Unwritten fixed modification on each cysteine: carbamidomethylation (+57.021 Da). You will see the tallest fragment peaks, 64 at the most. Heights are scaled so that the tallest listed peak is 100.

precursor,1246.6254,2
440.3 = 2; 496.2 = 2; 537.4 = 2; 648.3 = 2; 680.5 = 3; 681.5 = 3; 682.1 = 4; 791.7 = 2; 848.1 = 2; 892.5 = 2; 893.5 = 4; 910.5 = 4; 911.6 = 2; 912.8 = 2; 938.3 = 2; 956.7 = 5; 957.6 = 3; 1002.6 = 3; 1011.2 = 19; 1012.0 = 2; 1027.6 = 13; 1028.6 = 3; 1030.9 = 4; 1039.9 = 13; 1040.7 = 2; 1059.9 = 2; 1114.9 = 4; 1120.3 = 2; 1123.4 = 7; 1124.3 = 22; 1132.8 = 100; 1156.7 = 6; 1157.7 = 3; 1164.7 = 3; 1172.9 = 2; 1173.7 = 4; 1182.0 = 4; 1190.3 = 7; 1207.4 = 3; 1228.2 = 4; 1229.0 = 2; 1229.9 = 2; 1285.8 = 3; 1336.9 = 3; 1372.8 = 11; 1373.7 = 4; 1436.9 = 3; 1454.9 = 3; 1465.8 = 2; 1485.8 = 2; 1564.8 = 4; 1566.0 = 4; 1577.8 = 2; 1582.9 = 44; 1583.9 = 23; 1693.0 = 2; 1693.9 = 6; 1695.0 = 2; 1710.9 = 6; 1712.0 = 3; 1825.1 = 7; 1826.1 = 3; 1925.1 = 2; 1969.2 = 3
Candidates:
1) IDWGPVNQPISEEAFERLYTK (prob. 99%)
Formula: C114H170N28O35
Mass error: -0.8 ppm
Explained intensity: 74%
Bonds covered: 14 of 20
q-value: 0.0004
Source protein: Phosphoenolpyruvate carboxykinase (ATP) (pckA, P54418)
Species: Bacillus subtilis
Order taken from the database: P5-V6, F15-E16, R17-K21
Annotation:
680.5: y5
956.7: y7 +FE
1027.6: y8 +A
1156.7: y9 +E
1285.8: y10 +E
1372.8: y11 +S
1485.8: y12 +I
1582.9: y13 +P
1710.9: y14 +Q
1825.1: y15 +N
1011.2: y17++ +PV
1039.9: y18++ +G
1132.8: y19++ +W
1190.3: y20++ +D
910.5: b8
1465.8: b13
1564.8: y13-H2O
1693.0: y14-H2O
1693.9: y14-NH3
892.5: b8-H2O
893.5: b8-NH3
911.6: b8 M+1
957.6: y7 M+1
1028.6: y8 M+1
1157.7: y9 M+1
1373.7: y11 M+1
1566.0: y13-H2O M+1
1583.9: y13 M+1
1695.0: y14-NH3 M+1
1712.0: y14 M+1
1826.1: y15 M+1

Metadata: Source organism: Bacillus subtilis subsp. subtilis str. 168. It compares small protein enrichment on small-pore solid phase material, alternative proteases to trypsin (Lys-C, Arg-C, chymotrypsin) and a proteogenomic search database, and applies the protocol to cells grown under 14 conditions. The digest was prepared with trypsin. Note that fragmentation was by CID. Fragment m/z values are accurate only to about 0.5.